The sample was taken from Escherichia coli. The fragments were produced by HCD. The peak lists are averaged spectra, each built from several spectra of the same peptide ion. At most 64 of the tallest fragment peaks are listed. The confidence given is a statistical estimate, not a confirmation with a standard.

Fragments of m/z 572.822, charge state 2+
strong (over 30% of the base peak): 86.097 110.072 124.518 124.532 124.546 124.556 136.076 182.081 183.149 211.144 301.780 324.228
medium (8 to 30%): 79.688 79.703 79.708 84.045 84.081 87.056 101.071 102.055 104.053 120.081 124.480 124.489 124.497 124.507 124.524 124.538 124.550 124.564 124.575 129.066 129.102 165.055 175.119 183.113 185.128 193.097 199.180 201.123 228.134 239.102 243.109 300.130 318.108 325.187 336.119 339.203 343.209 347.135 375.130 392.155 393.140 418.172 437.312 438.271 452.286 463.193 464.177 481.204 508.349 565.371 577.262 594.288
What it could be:
  GAVPIILAGNGY: 0.99
Molecular formula: C53H85N13O15; Explained intensity: 35%; Protein match: Succinate semialdehyde dehydrogenase [NAD(P)+] Sad (sad, P76149); Taxon: Escherichia coli; Order not shown by the fragments: G1-A2, A8-N10
Fragment ions: 182.081 is y1 +Y, 239.102 is y2 +G, 481.204 is y5 +AGN, 594.288 is y6 +L, 129.066 is b2 +GA, 228.134 is b3 +V, 325.187 is b4 +P, 438.271 is b5 +I, 336.119 is y3-NH3, 392.155 is y4-H2O, 393.140 is y4-NH3, 464.177 is y5-NH3, 577.262 is y6-NH3, 101.071 is a2, 243.109 is AGN internal, 300.130 is AGNG internal, 324.228 is PII internal, 437.312 is PIIL internal, 508.349 is PIILA internal, 565.371 is PIILAG internal, 86.097 is imm L/I, 87.056 is imm N, 136.076 is imm Y